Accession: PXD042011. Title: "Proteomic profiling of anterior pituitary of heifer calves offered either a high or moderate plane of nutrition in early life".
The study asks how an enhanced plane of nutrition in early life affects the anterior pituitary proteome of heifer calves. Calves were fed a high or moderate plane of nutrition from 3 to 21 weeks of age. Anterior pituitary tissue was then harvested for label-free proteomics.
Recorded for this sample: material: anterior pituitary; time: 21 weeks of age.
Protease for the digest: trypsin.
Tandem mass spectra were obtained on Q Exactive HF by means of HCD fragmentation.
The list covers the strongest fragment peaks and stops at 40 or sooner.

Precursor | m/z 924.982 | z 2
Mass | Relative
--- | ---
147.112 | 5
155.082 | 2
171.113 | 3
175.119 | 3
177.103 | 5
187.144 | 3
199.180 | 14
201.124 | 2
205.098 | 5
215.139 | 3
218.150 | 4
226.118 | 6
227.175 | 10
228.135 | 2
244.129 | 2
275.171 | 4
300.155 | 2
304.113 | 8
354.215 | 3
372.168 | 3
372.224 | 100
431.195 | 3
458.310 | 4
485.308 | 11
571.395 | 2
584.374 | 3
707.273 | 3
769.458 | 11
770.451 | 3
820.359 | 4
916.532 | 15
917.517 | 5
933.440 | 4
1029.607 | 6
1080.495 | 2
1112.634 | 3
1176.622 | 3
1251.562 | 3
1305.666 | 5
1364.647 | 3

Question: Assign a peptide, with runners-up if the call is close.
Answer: LLEGMEM[Oxidation]IFGQVIPGAK (prob. 0.95)

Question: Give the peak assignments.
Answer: 372.224 y4, 916.532 y9, 199.180 a2, 485.308 y5, 769.458 y8, 227.175 b2, 1029.607 y10, 226.118 int. PGA, 147.112 y1, 177.103 int. FG-CO, 205.098 int. FG, 820.359 b7, 275.171 y3, 933.440 b8, 218.150 y2, 1364.647 b12, 431.195 int. LEGM, 354.215 y4-H2O, 584.374 y6, 155.082 int. PG, 201.124 y2-NH3, 300.155 int. LEG, 1080.495 b9, 228.135 int. QV

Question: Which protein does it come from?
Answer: Prolactin (PRL, P01239), residues 156 to 172; number of other genes with the same peptide: 3.

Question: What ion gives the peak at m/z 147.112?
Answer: It is y1 at m/z 147.112: the last residue (K), charge 1+.

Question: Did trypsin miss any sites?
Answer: No missed sites.